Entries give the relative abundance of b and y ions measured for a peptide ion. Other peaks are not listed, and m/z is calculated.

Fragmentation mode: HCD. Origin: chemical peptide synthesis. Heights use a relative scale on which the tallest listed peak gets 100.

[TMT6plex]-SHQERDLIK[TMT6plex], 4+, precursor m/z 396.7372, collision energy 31
227.634; 11% = b2^2
291.664; 5% = b3^2
317.202; 12% = b1
328.168; 61% = b6^3
356.185; 2% = b4^2
365.863; 6% = b7^3
376.276; 100% = y1
423.249; 2% = y8^3
437.290; 7% = y5^2
454.261; 15% = b2
489.360; 15% = y2
491.749; 80% = b6^2
501.811; 18% = y6^2
548.291; 34% = b7^2
565.840; 39% = y7^2
602.444; 5% = y3
604.833; 4% = b8^2
634.370; 2% = y8^2
711.362; 1% = b4
717.471; 2% = y4

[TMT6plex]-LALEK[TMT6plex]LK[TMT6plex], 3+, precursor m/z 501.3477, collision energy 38
343.254; 66% = b1
376.276; 73% = y1
414.291; 46% = b2
423.812; 40% = y3^2
488.334; 25% = y4^2
489.360; 36% = y2
507.342; 28% = b5^2
527.375; 18% = b3
544.876; 49% = y5^2
563.884; 15% = b6^2
580.394; 100% = y6^2
656.418; 19% = b4
846.618; 5% = y3
975.660; 5% = y4

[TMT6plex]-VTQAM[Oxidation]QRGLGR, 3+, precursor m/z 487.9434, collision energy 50
175.119; 100% = y1
232.140; 27% = y2
279.677; 5% = y5^2
329.239; 72% = b1
343.706; 8% = y6^2
345.224; 9% = y3
402.246; 54% = y4
430.286; 54% = b2
558.347; 44% = y5
629.382; 16% = b4

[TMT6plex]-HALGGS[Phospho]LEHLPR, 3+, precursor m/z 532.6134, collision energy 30
175.119; 77% = y1
184.118; 7% = b1^2
219.637; 12% = b2^2
261.661; 100% = y4^2
272.172; 71% = y2
276.179; 10% = b3^2
304.690; 8% = b4^2
326.182; 11% = y5^2
333.200; 13% = b5^2
367.229; 32% = b1
382.724; 19% = y6^2
385.256; 72% = y3
438.266; 77% = b2
522.315; 100% = y4
551.350; 38% = b3
606.292; 12% = b9^2
608.372; 17% = b4
651.357; 53% = y5
665.393; 14% = b5

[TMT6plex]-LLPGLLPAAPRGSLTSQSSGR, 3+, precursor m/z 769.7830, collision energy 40
175.119; 18% = y1
232.140; 4% = y2
319.172; 4% = y3
343.254; 100% = b1
406.204; 5% = y4
456.338; 60% = b2
534.263; 2% = y5
553.391; 1% = b3
610.413; 27% = b4
616.821; 6% = y12^2
621.295; 5% = y6
652.339; 3% = y13^2
664.934; 1% = b11^2
722.343; 6% = y7
723.497; 38% = b5
736.384; 17% = y15^2
792.926; 5% = y16^2
835.427; 3% = y8
836.581; 22% = b6
849.468; 2% = y17^2
877.979; 6% = y18^2
887.543; 2% = b16^2
922.459; 4% = y9
926.505; 77% = y19^2
951.572; 1% = b17^2
979.480; 15% = y10
983.047; 22% = y20^2
1004.671; 2% = b8
1067.115; 5% = b20^2
1135.581; 1% = y11
1232.634; 1% = y12
1471.761; 2% = y15

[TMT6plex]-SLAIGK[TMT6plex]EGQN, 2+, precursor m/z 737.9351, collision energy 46
133.061; 2% = y1
317.202; 94% = b1
430.286; 76% = b2
501.323; 100% = b3
514.847; 1% = b6^2
579.368; 3% = b7^2
607.879; 2% = b8^2
614.407; 22% = b4
671.429; 11% = b5
671.908; 2% = b9^2
804.441; 4% = y5
861.463; 12% = y6
974.547; 4% = y7
1045.584; 3% = y8
1158.668; 1% = y9

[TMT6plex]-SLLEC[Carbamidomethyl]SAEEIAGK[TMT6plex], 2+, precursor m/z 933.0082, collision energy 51
317.202; 100% = b1
376.276; 8% = y1
430.286; 50% = b2
433.297; 9% = y2
504.334; 8% = y3
543.370; 24% = b3
617.418; 2% = y4
672.413; 18% = b4
832.444; 8% = b5
919.476; 5% = b6
990.513; 2% = b7
1119.555; 2% = b8